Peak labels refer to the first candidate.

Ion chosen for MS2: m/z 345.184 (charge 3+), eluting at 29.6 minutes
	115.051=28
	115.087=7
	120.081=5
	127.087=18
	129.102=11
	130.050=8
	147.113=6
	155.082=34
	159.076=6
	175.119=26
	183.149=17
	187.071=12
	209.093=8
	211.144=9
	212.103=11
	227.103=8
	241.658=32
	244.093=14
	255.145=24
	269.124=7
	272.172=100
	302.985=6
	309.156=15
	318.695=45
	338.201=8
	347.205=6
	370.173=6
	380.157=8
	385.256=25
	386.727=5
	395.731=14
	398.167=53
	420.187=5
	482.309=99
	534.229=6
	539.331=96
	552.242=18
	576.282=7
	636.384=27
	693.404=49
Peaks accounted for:
- 175.12: y1 +R
- 272.17: y2 +P
- 385.26: y3 +L
- 482.31: y4 +P
- 241.66: y4++
- 539.33: y5 +G
- 636.38: y6 +P
- 318.70: y6++
- 693.40: y7 +G
- 347.21: y7++
- 395.73: y8++ +P
- 115.05: b2 +GG
- 244.09: b3 +E
- 398.17: b5 +PG
- 552.24: b7 +PG
- 255.15: y2-NH3
- 380.16: b5-H2O
- 534.23: b7-H2O
- 370.17: a5
- 127.09: internal PG-CO
- 155.08: internal PG
- 159.08: internal GE-CO
- 183.15: internal PL-CO
- 187.07: internal GE
- 209.09: internal EP-H2O
- 211.14: internal PL
- 212.10: internal GPG
- 227.10: internal EP
- 309.16: internal PGPG
Best match: GGEPGPGPLPR, 99%
Mods: none
Monoisotopic mass: 1032.5352 Da
Species: Homo sapiens
Measured neutral mass: 1032.530 Da
Order taken from the database: none

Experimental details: Sample species: Homo sapiens. Digestion: trypsin. Dissociation method: HCD.